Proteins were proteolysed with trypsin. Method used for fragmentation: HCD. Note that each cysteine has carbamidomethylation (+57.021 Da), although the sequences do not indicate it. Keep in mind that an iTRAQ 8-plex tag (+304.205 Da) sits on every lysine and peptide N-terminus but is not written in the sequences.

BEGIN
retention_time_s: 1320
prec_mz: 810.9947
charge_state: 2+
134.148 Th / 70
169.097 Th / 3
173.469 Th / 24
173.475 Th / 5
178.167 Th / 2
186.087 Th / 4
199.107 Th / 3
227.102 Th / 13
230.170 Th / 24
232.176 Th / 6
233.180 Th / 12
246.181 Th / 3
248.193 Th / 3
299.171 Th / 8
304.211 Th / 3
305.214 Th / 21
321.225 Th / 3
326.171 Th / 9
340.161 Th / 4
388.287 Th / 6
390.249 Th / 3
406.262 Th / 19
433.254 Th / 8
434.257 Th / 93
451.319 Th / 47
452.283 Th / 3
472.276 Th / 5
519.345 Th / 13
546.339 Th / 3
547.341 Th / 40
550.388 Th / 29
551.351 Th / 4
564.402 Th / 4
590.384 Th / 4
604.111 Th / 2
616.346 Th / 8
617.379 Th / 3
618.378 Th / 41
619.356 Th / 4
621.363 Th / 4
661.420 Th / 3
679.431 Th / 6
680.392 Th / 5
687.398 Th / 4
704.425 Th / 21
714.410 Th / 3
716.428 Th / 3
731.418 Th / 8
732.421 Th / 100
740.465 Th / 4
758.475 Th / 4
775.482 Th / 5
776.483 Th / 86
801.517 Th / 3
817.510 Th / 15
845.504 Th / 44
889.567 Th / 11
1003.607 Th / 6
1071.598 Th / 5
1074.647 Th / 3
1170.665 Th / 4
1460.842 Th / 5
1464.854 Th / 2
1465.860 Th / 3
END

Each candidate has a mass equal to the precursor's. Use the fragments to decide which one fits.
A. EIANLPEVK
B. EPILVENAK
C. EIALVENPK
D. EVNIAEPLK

Candidate A, EIANLPEVK.

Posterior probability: 99%
Assignments: internal AN (186.087); internal PE-CO (199.107); internal PE (227.102); internal IAN (299.171); cleaved tag (305.214); internal PEV (326.171); a1 (406.262); b1 (434.257); y1 (451.319); a2 (519.345); b2 (547.341); y2 (550.388); a3 (590.384); b3 (618.378); y3-H2O (661.420); y3 (679.431); a4 (704.425); b4-H2O (714.410); b4 (732.421); y4-H2O (758.475); y4 (776.483); a5 (817.510); b5 (845.504); y5 (889.567); y6 (1003.607); b7 (1071.598); y7 (1074.647); b8 (1170.665)